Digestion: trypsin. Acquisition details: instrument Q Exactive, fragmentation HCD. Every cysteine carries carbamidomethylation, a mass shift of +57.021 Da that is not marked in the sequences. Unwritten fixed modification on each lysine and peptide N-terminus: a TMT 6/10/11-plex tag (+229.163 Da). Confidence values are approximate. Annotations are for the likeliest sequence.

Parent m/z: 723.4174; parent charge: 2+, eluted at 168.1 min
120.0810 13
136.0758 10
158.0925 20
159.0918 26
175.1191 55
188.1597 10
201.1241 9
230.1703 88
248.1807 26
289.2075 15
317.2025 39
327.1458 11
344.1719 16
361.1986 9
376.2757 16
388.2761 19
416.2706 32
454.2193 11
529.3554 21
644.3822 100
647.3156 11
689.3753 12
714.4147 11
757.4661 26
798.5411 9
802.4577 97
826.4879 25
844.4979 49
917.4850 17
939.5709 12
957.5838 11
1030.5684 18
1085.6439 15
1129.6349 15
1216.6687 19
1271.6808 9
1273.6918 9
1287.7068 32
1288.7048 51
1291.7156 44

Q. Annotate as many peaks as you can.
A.
158.0925: y1-NH3
159.0918: imm W
175.1191: y1
201.1241: internal LS
230.1703: whole tag
289.2075: a1
317.2025: b1
344.1719: y2-NH3
361.1986: y2
388.2761: a2
416.2706: b2
529.3554: b3
644.3822: b4
689.3753: y5
714.4147: precursor-H2O++
757.4661: b5
802.4577: y6
826.4879: b6-H2O
844.4979: b6
917.4850: y7
939.5709: b7-H2O
957.5838: b7
1030.5684: y8
1085.6439: b8
1129.6349: y9

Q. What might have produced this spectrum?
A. SVLDLSLQWR
Match confidence: 99%

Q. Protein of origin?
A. Tether containing UBX domain for GLUT4 (ASPSCR1, Q9BZE9), residues 57 to 66.

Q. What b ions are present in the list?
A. b1, b2, b3, b4, b5, b6, b7 and b8.

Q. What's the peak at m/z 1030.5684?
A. m/z 1030.5684 is labelled y8, which refers to the last 8 residues (LDLSLQWR), charge 1+.